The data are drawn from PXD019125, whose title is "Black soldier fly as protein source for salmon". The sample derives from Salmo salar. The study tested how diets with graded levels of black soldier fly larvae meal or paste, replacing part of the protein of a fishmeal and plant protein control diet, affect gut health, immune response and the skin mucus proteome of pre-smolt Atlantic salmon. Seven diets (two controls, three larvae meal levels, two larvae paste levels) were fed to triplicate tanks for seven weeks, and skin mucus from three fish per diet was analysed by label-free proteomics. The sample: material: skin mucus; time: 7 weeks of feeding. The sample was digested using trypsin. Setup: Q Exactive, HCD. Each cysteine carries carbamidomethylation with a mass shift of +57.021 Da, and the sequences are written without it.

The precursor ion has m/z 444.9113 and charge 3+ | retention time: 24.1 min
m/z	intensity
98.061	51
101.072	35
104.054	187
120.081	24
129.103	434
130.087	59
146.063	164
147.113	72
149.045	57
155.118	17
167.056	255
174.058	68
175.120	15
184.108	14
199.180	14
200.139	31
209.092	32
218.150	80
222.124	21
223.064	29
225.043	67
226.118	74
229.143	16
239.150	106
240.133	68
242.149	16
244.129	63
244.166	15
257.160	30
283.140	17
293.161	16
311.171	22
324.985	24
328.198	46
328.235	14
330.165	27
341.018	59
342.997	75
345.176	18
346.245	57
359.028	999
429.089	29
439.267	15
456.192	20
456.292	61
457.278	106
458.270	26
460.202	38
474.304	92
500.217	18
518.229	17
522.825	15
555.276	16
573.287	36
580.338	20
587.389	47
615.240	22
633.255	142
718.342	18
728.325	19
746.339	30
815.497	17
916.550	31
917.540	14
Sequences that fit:
#1 [+42.0106]-MDKTDLIQKAK: 0.99
PTMs: acetylation on the N-terminus
Molecular formula: C57H101N15O19S
Theoretical neutral mass: 1331.7119 Da
Precursor error: +0.1 ppm
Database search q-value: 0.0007
Source protein: 14-3-3 protein theta (143B1, B5XF08)
Location: 1-11
Organism: Salmo salar
Observed mass: 1331.712 Da
Stretches of unproven order: none
Interpreted peaks:
y1: 147.113
y2: 218.150
y3: 346.245
y4: 474.304
y5: 587.389
y7: 815.497
y8: 916.550
y9^2: 522.825
y10^2: 580.338
b1: 174.058
b3^2: 209.092
b4: 518.229
b5: 633.255
b6: 746.339
y1-18: 129.103
y1-17: 130.087
y2-18: 200.139
y3-18: 328.235
y4-18: 456.292
y4-17: 457.278
y4-17^2: 229.143
b4-18: 500.217
b5-18: 615.240
b6-18: 728.325
a1: 146.063
a6: 718.342
internal QKA: 328.198
internal TDL: 330.165
internal DKT: 345.176
internal DKTD: 460.202
imm Q: 101.072
imm M: 104.054